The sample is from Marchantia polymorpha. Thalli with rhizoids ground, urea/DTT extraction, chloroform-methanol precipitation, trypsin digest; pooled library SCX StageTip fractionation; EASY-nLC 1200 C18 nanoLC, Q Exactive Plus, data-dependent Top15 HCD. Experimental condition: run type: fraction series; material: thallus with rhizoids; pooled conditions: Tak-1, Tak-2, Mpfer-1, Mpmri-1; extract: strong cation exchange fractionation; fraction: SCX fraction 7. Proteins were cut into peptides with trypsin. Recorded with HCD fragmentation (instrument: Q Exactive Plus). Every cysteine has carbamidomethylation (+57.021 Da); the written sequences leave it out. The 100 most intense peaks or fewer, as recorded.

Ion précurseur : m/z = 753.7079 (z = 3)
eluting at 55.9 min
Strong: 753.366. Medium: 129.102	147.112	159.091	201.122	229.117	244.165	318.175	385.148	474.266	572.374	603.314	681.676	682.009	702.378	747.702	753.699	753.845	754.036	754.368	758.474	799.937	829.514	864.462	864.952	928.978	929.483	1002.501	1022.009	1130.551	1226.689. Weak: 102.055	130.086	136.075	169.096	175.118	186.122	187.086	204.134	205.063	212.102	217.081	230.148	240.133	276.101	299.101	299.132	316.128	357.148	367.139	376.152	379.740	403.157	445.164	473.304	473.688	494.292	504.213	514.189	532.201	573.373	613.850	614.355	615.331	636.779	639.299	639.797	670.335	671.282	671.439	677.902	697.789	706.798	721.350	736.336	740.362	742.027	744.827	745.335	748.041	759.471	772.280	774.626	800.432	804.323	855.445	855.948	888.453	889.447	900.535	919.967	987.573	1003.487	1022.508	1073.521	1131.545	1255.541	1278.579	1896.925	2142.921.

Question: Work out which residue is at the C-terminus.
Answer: It is lysine (K).

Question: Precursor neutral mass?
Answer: Mass (neutral) 2258.102 Da, computed as (m/z − 1.00728) × 3.

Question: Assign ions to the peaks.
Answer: y1 147.112, y2 244.165, y4 473.304, y5 572.374, y6 671.439, y7 758.474, y7++ 379.740, y8 829.514, y9 900.535, y10 987.573, y10++ 494.292, y13 1226.689, y13++ 613.850, y14++ 677.902, y16++ 799.937, y17++ 864.462, y18++ 928.978, y19++ 1022.009, y19+++ 681.676, b2 217.081, b3 403.157, b4 532.201, b11++ 636.779, y1-H2O 129.102, y1-NH3 130.086, y17-H2O++ 855.445, y18-H2O++ 919.967, b3-H2O 385.148, b4-H2O 514.189, b6-H2O 772.280, b12-H2O++ 671.282, b13-H2O++ 706.798, a1 102.055, precursor-H2O+++ 747.702, PA internal 169.096, VT internal 201.122, TK internal 230.148, PAA internal 240.133, WE internal 316.128, immonium W 159.091, y5 M+1 573.373, y13++ M+1 614.355, y19+++ M+1 682.009, precursor-H2O+++ M+1 748.041, y7 M+1 759.471, y16++ M+1 800.432, y17-H2O++ M+1 855.948, y18++ M+1 929.483, y19++ M+1 1022.508

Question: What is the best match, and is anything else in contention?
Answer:
1. ESWEEEDKPAASAASVVTKPK: 99%
Further peaks fit a co-eluting peptide: VEM[Oxidation]GANWVEGVNGK, charge 2, m/z 753.36; its peaks: y2 204.134, b2 229.117, y3 318.175, b3 376.152, y5 474.266, b5 504.213, y7 702.378, y8 888.453, y9 1002.501, y11 1130.551